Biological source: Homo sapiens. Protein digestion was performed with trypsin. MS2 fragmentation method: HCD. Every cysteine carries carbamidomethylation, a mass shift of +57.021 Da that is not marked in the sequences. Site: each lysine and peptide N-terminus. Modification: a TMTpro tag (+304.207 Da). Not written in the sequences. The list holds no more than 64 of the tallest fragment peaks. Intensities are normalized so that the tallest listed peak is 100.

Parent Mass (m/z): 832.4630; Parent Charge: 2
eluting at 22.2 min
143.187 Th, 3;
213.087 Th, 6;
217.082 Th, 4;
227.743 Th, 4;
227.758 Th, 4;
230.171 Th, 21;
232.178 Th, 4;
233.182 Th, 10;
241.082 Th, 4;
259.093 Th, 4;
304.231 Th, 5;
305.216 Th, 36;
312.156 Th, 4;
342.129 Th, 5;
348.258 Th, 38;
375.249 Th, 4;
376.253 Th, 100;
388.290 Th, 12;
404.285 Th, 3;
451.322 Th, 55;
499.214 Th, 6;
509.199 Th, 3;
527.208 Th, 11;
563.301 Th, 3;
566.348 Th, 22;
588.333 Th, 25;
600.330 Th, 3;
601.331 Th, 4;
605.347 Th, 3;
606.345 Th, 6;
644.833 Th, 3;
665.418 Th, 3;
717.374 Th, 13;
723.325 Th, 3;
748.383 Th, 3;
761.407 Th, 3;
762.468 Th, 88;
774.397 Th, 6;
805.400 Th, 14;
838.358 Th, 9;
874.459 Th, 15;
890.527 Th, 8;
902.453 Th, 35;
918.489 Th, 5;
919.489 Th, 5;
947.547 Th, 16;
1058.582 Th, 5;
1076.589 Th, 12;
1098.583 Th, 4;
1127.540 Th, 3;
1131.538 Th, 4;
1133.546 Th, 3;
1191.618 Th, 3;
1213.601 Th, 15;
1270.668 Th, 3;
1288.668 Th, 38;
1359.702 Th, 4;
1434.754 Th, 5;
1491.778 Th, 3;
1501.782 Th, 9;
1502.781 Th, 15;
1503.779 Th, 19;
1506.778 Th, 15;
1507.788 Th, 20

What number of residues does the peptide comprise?
Peptide length = 11 residues.

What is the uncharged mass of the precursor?
The expression (m/z − 1.00728) × 2 evaluates to 1662.911 Da.

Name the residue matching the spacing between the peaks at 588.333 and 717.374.
The spacing comes out at 129.041. That corresponds to glutamate (E), residue mass 129.043.

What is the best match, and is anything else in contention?
APDEGGAPVDK (confidence 99%)

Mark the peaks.
451.322 [y1+] | 566.348 [y2+] | 665.418 [y3+] | 762.468 [y4+] | 890.527 [y6+] | 947.547 [y7+] | 1076.589 [y8+] | 1191.618 [y9+] | 1288.668 [y10+] | 644.833 [y10++] | 376.253 [b1+] | 588.333 [b3+] | 717.374 [b4+] | 774.397 [b5+] | 902.453 [b7+] | 1098.583 [b9+] | 1213.601 [b10+] | 1058.582 [y8-H2O+] | 1270.668 [y10-H2O+] | 348.258 [a1+] | 874.459 [a7+] | 213.087 [int(PD)] | 312.156 [int(PVD)] | 342.129 [int(PDE)] | 527.208 [int(PDEGGA)] | 305.216 [intact tag]

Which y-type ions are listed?
y1, y2, y3, y4, y6, y7, y8, y9 and y10.